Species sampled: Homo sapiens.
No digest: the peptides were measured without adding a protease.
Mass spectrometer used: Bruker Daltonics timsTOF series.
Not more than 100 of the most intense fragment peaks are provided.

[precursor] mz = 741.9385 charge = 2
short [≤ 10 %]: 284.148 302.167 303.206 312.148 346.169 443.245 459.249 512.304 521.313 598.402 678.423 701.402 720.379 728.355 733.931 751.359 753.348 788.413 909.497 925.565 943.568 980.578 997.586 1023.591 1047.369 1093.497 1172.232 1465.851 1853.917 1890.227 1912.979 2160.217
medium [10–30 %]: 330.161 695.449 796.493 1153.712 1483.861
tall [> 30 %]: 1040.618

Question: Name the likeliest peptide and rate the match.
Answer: (ac)-SSILPFTPPVVKR, probability 99%

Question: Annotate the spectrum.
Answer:
303.206,y2
598.402,y5
695.449,y6
796.493,y7
943.568,y8
1040.618,y9
1153.712,y10
330.161,b3
443.245,b4
788.413,b7
678.423,y6-NH3
925.565,y8-H2O
1023.591,y9-NH3
512.304,y9-NH3++
312.148,b3-H2O
302.167,a3
346.169,int. PFT
459.249,int. LPFT

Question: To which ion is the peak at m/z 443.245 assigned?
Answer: m/z 443.245 is b4: the first 4 residues (SSIL), charge 1+.

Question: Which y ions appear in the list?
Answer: y2, y5, y6, y7, y8, y9 and y10.

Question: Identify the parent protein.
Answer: Mothers against decapentaplegic homolog 2 (SMAD2, Q15796), residues 2 to 14.